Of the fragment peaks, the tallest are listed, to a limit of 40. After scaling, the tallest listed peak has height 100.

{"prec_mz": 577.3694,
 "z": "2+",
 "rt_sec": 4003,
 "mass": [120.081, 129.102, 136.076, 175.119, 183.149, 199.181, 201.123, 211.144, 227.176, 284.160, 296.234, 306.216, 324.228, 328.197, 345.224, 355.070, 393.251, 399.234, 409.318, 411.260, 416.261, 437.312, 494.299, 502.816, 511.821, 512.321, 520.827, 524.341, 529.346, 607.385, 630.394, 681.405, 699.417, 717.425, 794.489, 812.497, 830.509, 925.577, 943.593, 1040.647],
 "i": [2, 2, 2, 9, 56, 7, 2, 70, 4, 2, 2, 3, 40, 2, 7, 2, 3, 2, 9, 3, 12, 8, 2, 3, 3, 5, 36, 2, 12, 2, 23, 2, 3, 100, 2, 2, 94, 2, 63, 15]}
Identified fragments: 175.12 y1; 183.15 a2; 199.18 LL-CO internal; 201.12 LS internal; 211.14 b2; 227.18 LL internal; 296.23 a3; 306.22 b3-H2O; 324.23 b3; 328.20 y3-NH3; 345.22 y3; 399.23 y4-NH3; 409.32 a4; 411.26 PLLS internal; 416.26 y4; 437.31 b4; 511.82 y10-H2O++; 512.32 y5-NH3; 520.83 y10++; 524.34 b5; 529.35 y5; 607.39 b6-H2O; 630.39 y6; 699.42 y7-H2O; 717.43 y7; 812.50 y8-H2O; 830.51 y8; 925.58 y9-H2O; 943.59 y9; 1040.65 y10
Hits:
  LPLLSTLAGIR (0.99)
Mods: none | Formula: C53H96N14O14 | Precursor error: +1.0 ppm | Explained intensity: 97% | Taxon: Homo sapiens

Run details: Species of origin: Homo sapiens. Fragment ions were generated by HCD.